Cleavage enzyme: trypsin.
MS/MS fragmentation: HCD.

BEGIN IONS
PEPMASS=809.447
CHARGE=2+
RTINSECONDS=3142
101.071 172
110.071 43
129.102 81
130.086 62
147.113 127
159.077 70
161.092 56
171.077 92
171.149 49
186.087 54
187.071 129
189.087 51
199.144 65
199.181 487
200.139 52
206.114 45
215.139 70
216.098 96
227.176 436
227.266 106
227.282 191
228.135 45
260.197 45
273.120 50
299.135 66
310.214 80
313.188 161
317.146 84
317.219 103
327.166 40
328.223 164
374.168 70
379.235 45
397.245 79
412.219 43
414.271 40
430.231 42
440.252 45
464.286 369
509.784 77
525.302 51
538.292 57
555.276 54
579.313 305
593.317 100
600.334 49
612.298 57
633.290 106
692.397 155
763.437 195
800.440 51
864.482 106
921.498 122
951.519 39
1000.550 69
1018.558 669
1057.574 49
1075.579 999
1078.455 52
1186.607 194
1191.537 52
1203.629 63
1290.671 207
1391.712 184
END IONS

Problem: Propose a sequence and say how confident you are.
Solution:
1) LLTSQGPGTAIDFGLK (prob. 99%)

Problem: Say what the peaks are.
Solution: imm(Q) at 101.071, y1-H2O at 129.102, y1-NH3 at 130.086, y1 at 147.113, internal GT at 159.077, internal TS-CO at 161.092, internal TS-H2O at 171.077, internal QG at 186.087, internal TS at 189.087, a2 at 199.181, internal LT at 215.139, internal SQ at 216.098, b2 at 227.176, y2 at 260.197, internal SQG at 273.120, internal TSQ-H2O at 299.135, b3-H2O at 310.214, internal TSQ at 317.146, y3 at 317.219, internal PGTA at 327.166, b3 at 328.223, internal TSQG at 374.168, b4-H2O at 397.245, internal LTSQ at 430.231, internal PGTAI at 440.252, y4 at 464.286, y10++ at 509.784, b5-H2O at 525.302, y11++ at 538.292, internal PGTAID at 555.276, y5 at 579.313, y12-H2O++ at 593.317, b6 at 600.334, y6 at 692.397, y7 at 763.437, parent-H2O++ at 800.440, y8 at 864.482, y9 at 921.498, y10-H2O at 1000.550, y10 at 1018.558, y11-H2O at 1057.574, y11 at 1075.579, y12-NH3 at 1186.607, y12 at 1203.629, y13 at 1290.671, y14 at 1391.712

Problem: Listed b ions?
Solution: b2, b3 and b6.

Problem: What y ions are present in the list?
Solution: y1, y2, y3, y4, y5, y6, y7, y8, y9, y10, y11, y12, y13 and y14.

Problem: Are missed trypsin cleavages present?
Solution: No site was missed.

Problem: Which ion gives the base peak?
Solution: Ion y11 is the peak at m/z 1075.579: the last 11 residues (GPGTAIDFGLK), charge 1+.